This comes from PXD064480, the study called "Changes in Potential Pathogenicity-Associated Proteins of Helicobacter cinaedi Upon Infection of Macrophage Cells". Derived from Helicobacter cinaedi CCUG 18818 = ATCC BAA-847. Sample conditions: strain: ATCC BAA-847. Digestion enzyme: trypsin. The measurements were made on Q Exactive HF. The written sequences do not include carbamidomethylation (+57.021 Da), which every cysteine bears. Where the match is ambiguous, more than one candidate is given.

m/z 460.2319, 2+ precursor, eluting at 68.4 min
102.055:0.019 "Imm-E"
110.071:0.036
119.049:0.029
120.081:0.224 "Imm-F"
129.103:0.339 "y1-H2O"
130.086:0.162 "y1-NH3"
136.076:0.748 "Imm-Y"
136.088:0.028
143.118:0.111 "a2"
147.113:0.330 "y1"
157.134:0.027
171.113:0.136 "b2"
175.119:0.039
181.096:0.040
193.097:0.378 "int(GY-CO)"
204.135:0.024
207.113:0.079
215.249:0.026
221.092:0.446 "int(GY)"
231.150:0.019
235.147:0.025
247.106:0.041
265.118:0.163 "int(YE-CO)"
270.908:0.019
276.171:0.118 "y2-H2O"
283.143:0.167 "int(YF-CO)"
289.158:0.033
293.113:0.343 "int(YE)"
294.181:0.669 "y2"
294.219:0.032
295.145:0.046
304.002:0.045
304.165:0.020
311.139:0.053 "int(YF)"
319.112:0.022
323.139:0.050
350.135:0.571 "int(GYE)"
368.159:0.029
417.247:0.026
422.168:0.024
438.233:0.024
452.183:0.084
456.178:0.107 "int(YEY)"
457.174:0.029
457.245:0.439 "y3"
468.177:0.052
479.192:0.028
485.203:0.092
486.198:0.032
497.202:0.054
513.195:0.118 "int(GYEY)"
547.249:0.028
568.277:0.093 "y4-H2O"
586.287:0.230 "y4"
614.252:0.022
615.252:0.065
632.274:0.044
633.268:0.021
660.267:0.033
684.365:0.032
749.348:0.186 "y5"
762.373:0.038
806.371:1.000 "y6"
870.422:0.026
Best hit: IGYEYFK
Probability correct: 99%
Not ruled out: nothing close
Error: +0.6 ppm
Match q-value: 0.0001
Observed mass: 918.449 Da